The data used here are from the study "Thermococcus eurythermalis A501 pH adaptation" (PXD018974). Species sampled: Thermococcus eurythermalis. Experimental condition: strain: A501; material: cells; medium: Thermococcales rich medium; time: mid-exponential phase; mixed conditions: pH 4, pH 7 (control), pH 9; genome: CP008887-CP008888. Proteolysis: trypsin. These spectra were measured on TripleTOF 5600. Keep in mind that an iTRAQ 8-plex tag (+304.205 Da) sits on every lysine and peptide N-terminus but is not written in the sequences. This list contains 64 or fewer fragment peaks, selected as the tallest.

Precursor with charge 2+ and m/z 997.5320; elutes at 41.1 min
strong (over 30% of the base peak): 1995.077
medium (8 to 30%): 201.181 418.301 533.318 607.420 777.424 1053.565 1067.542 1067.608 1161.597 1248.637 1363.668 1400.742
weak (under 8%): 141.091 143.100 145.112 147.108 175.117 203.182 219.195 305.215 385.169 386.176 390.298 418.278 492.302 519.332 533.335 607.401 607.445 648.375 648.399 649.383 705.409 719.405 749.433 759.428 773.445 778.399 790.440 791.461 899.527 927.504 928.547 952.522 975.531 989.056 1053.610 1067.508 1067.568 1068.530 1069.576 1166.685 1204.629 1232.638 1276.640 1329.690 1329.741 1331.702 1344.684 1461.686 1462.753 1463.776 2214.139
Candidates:
1. LDVSAHPFTTEFGIR (0.99)
Modifications: only the fixed ones | Theoretical neutral mass: 1993.0576 Da | Precursor mass error: -4.1 ppm | Share of listed intensity explained: 24% | Precursor neutral mass: 1993.049 Da
Peak assignments:
175.117  y1
305.215  cleaved tag
390.298  a1
418.301  b1
492.302  y4
533.318  b2
719.405  b4
790.440  b5
899.527  a6
927.504  b6
952.522  y8-H2O
989.056  parent-NH3++
1067.542  y9
1068.530  y9 13C
1204.629  y10
1344.684  y12-H2O
1461.686  y13